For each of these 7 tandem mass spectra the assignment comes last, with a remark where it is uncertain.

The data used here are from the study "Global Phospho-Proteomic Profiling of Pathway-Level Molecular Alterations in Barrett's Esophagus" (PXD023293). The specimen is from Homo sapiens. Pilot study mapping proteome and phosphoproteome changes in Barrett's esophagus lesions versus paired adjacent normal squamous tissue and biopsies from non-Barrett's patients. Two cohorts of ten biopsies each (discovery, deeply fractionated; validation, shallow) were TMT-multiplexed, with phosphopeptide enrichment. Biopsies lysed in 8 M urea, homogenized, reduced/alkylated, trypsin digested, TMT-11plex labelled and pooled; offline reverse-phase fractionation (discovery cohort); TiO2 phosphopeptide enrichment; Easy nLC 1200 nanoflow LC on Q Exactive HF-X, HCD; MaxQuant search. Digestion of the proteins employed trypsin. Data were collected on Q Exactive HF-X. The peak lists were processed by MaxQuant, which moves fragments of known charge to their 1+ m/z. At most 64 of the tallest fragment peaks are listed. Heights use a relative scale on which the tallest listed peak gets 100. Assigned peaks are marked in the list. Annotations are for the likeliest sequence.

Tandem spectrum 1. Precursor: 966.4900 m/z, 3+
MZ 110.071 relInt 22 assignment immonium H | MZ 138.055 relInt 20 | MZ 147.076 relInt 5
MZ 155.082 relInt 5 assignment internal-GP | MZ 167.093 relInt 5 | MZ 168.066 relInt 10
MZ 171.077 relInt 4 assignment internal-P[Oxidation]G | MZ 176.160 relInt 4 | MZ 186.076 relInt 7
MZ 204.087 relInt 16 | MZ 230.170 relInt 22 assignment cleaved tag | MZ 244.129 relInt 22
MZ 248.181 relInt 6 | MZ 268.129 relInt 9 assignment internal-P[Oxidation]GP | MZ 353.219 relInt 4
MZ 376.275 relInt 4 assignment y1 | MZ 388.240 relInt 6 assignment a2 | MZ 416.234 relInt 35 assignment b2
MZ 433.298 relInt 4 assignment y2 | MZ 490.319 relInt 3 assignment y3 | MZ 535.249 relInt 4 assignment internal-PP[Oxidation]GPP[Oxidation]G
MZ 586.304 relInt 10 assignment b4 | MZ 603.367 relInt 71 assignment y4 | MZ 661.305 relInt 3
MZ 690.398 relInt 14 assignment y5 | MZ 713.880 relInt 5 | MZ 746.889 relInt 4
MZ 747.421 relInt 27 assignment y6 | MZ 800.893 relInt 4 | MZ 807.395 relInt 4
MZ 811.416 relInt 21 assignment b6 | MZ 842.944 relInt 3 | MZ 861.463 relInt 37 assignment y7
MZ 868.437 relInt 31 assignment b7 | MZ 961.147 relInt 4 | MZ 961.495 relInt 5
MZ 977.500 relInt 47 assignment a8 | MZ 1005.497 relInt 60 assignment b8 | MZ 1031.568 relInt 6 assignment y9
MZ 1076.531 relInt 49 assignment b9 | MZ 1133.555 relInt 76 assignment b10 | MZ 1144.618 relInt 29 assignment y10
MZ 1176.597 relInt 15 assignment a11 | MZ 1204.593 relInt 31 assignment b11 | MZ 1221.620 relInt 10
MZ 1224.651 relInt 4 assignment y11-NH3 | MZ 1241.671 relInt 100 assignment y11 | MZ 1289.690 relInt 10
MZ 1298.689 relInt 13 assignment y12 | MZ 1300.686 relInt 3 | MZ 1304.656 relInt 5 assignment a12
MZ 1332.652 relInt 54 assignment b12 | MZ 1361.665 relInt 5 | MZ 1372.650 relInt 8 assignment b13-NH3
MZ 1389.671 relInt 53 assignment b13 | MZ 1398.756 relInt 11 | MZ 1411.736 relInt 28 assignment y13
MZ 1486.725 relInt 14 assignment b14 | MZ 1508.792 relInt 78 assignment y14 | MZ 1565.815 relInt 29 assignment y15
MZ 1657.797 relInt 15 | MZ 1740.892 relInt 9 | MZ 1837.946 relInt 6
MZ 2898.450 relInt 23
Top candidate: [TMT6plex]-GEP[Oxidation]GPQGHAGAQGPP[Oxidation]GPP[Oxidation]GINGSP[Oxidation]GGK[TMT6plex]
Reliability: 75%
Lower-ranked matches: none

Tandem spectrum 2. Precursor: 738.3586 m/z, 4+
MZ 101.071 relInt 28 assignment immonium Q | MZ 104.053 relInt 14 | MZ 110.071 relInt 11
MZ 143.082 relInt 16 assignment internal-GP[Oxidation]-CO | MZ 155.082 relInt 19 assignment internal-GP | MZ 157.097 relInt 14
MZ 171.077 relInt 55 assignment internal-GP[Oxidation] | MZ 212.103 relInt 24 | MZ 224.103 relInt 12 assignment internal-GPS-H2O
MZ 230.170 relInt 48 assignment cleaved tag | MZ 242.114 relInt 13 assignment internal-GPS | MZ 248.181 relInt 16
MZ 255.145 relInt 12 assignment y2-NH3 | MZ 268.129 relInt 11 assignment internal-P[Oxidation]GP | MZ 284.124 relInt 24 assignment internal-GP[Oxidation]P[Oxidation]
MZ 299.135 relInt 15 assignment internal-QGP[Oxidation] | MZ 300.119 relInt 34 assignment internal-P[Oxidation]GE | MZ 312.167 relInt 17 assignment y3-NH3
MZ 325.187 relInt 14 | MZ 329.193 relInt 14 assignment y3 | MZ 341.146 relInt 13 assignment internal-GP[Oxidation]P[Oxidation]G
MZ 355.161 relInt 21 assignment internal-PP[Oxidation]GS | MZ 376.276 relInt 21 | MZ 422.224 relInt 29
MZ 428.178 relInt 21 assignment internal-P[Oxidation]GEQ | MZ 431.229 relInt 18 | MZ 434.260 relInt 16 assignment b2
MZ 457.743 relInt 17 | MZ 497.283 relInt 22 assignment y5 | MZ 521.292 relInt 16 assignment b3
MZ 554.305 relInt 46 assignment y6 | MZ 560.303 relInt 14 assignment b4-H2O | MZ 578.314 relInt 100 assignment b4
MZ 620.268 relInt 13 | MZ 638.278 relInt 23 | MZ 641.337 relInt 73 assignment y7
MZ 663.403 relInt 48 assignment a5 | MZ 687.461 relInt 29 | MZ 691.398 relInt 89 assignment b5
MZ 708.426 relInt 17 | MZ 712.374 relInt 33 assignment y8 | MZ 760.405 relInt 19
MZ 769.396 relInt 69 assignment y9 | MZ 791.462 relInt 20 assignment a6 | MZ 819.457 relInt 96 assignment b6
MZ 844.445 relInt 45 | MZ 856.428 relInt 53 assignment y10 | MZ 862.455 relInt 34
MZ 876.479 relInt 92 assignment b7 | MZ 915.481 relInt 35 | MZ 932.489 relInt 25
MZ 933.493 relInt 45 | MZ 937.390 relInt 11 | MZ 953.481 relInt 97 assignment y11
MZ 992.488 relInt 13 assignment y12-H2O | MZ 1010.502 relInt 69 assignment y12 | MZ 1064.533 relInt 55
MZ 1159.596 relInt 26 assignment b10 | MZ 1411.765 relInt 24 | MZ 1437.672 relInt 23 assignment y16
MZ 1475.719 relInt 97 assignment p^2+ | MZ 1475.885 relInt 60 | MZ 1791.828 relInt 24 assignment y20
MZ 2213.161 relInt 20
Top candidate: [TMT6plex]-GFSGLQGP[Oxidation]P[Oxidation]GPP[Oxidation]GSP[Oxidation]GEQGPSGASGPAGPR
Reliability: 65%
Lower-ranked matches: none

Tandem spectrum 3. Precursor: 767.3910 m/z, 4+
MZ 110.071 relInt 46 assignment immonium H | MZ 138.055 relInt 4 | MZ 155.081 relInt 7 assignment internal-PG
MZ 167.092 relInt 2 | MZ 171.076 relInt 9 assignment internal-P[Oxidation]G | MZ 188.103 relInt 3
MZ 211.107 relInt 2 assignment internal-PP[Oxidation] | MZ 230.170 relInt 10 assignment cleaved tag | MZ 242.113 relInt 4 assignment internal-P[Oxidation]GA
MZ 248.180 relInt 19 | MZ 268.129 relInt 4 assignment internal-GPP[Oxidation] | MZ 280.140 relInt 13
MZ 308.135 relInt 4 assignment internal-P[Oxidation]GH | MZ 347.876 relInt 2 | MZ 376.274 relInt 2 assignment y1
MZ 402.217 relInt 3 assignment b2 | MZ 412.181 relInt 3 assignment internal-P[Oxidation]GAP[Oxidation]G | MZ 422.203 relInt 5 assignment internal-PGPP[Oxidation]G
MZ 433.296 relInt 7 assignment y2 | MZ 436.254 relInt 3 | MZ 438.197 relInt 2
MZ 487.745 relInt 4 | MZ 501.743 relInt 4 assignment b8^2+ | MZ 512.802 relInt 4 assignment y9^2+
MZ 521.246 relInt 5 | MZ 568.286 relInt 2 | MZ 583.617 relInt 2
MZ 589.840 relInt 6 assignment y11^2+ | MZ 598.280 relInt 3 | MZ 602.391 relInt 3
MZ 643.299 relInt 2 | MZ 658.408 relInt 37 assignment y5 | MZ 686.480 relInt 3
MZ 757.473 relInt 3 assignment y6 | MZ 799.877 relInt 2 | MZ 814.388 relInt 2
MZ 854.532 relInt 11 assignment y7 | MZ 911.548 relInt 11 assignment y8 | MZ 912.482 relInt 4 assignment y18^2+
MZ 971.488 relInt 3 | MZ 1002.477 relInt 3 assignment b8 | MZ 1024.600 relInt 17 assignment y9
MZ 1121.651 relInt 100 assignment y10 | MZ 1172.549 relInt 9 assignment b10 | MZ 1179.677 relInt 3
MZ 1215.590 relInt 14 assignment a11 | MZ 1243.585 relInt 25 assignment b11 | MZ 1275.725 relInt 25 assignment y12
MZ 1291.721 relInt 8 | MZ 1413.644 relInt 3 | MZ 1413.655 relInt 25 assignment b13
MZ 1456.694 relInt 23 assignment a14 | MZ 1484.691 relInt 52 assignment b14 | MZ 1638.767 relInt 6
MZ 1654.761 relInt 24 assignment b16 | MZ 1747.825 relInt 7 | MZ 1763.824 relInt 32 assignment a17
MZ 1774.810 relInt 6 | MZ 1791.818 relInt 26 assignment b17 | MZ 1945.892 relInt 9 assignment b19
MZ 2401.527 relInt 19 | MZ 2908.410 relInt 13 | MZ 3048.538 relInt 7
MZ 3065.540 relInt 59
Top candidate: [TMT6plex]-GDRGENGSP[Oxidation]GAP[Oxidation]GAP[Oxidation]GHPGPP[Oxidation]GPVGPAGK[TMT6plex]
Reliability: 70%
Lower-ranked matches: none

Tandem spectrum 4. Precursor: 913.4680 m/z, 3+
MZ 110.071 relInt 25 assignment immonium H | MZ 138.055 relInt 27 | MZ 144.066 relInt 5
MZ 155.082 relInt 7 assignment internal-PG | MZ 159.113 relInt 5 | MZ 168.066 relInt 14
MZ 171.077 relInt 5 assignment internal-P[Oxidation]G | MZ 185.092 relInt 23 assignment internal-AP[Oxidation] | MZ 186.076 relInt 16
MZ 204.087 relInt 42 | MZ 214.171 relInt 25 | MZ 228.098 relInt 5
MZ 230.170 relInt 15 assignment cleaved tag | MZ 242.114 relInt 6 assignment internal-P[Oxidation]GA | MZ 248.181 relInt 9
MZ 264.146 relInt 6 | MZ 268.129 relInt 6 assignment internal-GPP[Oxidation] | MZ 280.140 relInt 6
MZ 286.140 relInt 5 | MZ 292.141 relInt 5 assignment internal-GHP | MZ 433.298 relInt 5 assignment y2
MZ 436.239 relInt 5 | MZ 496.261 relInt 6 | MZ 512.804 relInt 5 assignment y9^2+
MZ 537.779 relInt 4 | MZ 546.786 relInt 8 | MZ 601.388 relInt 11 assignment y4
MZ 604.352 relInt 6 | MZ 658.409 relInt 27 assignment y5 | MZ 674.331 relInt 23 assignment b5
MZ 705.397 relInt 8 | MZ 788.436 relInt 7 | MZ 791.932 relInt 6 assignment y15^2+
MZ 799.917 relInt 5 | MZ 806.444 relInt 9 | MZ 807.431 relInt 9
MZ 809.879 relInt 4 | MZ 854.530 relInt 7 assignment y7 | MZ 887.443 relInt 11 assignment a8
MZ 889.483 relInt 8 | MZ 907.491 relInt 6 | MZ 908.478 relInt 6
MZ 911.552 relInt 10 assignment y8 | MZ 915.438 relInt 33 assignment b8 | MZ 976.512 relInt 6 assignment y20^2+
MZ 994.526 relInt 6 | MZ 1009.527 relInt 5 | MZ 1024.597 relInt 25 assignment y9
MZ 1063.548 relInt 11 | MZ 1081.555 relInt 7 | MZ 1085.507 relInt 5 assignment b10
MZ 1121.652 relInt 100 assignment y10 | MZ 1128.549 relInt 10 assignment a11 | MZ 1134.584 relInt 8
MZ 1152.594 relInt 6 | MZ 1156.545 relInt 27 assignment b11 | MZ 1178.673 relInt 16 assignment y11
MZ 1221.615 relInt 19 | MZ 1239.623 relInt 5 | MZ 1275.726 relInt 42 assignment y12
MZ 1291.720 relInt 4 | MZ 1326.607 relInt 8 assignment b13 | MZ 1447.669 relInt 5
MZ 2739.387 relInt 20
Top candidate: [TMT6plex]-GENGSP[Oxidation]GAP[Oxidation]GAP[Oxidation]GHPGPP[Oxidation]GPVGPAGK[TMT6plex]
Reliability: 65%
Lower-ranked matches: [TMT6plex]-GENGSP[Oxidation]GAP[Oxidation]GAPGHP[Oxidation]GPP[Oxidation]GPVGPAGK[TMT6plex], 10%

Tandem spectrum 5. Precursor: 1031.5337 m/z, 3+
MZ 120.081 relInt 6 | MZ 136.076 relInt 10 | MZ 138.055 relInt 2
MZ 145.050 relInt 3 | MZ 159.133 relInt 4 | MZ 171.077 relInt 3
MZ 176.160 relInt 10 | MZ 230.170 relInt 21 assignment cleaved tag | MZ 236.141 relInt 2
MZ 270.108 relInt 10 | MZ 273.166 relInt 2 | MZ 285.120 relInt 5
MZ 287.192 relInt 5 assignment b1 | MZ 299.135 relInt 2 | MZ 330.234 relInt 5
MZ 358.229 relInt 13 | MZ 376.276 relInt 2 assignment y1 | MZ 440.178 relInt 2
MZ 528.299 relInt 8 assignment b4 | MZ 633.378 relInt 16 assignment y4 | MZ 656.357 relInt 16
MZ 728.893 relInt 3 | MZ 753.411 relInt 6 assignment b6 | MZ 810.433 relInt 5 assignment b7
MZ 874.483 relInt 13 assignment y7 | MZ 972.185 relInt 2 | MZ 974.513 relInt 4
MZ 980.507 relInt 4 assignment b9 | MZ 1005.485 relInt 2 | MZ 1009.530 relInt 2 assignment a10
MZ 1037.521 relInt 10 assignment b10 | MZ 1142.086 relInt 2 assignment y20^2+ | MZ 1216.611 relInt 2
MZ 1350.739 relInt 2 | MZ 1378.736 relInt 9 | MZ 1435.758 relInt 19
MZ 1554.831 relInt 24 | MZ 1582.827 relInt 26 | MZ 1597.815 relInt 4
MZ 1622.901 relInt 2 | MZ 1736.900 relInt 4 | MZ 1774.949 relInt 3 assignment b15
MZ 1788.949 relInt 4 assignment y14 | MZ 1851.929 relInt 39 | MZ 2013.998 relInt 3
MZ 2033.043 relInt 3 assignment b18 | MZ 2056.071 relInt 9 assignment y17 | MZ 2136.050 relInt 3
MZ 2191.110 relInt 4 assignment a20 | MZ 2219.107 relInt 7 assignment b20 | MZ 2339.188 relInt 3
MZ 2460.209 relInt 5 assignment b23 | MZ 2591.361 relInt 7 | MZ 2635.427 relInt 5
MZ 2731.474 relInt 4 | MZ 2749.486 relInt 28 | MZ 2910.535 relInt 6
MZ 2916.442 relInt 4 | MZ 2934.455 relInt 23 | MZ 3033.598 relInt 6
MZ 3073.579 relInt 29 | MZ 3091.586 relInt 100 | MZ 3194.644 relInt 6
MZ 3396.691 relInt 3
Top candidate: [TMT6plex]-GPSGPQGP[Oxidation]GGPP[Oxidation]GP[Oxidation]K[TMT6plex]GNSGEP[Oxidation]GAP[Oxidation]GSK[TMT6plex]
Reliability: 30%
Lower-ranked matches: [TMT6plex]-GPSGPQGP[Oxidation]GGP[Oxidation]P[Oxidation]GPK[TMT6plex]GNSGEP[Oxidation]GAP[Oxidation]GSK[TMT6plex], 5%

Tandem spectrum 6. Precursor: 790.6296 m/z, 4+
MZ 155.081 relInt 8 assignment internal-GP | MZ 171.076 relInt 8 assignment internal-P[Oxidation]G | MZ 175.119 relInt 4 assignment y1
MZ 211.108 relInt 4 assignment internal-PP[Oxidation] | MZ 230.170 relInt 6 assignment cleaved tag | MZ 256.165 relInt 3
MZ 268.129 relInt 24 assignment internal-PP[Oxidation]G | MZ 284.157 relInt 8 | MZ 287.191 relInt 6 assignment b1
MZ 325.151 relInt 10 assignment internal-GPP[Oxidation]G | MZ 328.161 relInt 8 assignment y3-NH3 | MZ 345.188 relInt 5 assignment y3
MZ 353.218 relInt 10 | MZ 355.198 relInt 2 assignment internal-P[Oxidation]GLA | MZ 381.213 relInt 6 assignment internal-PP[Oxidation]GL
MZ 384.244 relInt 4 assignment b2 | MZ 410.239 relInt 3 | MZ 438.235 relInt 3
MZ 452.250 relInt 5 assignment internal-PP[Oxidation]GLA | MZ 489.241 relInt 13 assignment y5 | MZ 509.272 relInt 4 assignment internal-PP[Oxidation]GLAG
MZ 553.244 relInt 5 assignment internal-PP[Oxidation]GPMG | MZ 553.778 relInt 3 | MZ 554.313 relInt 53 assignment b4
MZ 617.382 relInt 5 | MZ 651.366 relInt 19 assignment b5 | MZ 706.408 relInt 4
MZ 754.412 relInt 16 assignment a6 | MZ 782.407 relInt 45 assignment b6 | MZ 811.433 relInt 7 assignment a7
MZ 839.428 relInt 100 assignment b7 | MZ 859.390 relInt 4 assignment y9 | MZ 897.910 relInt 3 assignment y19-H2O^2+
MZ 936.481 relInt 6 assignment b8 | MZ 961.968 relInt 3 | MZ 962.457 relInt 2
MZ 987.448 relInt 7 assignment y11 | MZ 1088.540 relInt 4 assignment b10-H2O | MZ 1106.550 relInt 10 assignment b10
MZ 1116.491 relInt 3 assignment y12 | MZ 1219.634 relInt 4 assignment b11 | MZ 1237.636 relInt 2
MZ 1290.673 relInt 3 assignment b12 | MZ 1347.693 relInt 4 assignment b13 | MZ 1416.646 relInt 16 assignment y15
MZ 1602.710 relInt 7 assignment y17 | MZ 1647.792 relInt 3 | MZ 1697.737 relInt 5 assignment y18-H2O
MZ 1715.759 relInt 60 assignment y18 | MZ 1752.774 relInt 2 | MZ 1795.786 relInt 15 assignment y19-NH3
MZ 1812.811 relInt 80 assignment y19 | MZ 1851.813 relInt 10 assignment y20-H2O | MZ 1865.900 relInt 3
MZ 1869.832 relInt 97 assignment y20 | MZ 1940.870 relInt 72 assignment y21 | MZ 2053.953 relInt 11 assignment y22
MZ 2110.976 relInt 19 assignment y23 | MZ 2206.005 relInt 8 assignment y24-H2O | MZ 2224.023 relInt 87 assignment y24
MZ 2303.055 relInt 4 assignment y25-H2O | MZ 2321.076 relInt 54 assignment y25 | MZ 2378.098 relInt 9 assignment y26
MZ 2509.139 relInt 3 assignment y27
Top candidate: [TMT6plex]-GPP[Oxidation]GPMGPP[Oxidation]GLAGPP[Oxidation]GESGREGAP[Oxidation]GAEGSP[Oxidation]GR
Reliability: 70%
Lower-ranked matches: none

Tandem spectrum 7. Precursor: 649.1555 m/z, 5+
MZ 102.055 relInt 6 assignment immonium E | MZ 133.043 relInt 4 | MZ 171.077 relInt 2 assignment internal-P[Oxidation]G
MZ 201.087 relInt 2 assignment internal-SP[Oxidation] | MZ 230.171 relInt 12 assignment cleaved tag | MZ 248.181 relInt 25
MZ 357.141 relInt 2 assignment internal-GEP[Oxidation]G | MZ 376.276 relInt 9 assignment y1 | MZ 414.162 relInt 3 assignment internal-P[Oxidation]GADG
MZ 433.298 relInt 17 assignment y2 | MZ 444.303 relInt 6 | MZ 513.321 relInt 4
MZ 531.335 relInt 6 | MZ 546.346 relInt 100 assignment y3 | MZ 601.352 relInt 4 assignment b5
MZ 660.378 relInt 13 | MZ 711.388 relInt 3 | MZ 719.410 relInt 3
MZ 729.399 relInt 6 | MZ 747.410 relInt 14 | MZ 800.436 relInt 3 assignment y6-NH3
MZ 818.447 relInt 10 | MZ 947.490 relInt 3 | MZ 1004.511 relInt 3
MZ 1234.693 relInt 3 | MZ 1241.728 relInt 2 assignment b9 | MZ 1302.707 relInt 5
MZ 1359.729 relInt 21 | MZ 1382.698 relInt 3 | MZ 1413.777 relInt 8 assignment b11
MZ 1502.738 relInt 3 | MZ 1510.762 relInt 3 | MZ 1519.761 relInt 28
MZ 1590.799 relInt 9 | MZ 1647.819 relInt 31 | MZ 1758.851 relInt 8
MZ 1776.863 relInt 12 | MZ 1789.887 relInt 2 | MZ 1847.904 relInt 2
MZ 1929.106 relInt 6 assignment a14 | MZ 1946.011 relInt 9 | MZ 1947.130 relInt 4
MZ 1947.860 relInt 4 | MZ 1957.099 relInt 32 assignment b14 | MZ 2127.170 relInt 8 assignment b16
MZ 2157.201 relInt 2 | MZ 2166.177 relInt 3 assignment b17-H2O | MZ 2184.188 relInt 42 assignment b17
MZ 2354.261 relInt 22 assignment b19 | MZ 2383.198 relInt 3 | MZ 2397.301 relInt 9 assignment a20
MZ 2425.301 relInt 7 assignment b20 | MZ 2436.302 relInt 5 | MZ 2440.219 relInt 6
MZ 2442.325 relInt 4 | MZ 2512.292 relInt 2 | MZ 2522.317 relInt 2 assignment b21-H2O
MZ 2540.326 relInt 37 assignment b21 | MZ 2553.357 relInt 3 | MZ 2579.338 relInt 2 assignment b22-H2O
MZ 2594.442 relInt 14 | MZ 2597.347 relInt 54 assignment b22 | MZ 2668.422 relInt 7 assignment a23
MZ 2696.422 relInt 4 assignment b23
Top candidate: [TMT6plex]-GGLGSP[Oxidation]GP[Oxidation]K[TMT6plex]GDK[TMT6plex]GEP[Oxidation]GGP[Oxidation]GADGVP[Oxidation]GK[TMT6plex]
Reliability: 70%
Lower-ranked matches: none